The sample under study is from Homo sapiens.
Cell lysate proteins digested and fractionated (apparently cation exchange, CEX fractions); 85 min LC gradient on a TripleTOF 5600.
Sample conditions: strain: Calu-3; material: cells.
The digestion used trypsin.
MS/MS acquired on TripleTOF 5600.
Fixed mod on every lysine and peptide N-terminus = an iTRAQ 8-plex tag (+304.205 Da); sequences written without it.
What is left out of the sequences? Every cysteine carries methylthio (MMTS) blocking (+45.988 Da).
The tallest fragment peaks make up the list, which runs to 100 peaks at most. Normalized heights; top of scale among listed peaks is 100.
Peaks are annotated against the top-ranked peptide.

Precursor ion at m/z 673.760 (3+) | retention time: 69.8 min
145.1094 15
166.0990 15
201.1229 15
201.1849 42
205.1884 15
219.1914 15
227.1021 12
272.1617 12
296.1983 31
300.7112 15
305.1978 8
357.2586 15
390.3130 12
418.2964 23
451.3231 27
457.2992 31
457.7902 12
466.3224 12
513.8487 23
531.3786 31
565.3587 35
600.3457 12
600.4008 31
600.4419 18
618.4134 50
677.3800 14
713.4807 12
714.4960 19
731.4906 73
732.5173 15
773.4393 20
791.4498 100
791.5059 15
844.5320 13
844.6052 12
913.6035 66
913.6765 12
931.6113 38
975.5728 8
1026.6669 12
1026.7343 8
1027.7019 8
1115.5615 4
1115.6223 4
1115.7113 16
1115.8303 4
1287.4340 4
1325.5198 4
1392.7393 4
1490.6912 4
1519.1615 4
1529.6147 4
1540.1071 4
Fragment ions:
- 201.12: int LS
- 227.10: int PE
- 272.16: int SIA
- 418.30: b1
- 451.32: y1
- 531.38: b2
- 565.36: y2
- 600.40: b3-H2O
- 618.41: b3
- 677.38: y3-NH3
- 713.48: b4-H2O
- 731.49: b4
- 773.44: y4-H2O
- 791.45: y4
- 913.60: b6-H2O
- 931.61: b6
- 975.57: y6
- 1026.67: b7-H2O
Leading candidate: LLSLISIALPENK
Confidence in the match: 99%
Close rivals: none
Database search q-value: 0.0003
Protein: E3 ubiquitin-protein ligase HUWE1 (HUWE1, Q7Z6Z7)
Taxon: Homo sapiens
Observed mass: 2018.258 Da
Residues the ladder does not order: I5-S6, A8-L9, P10-E11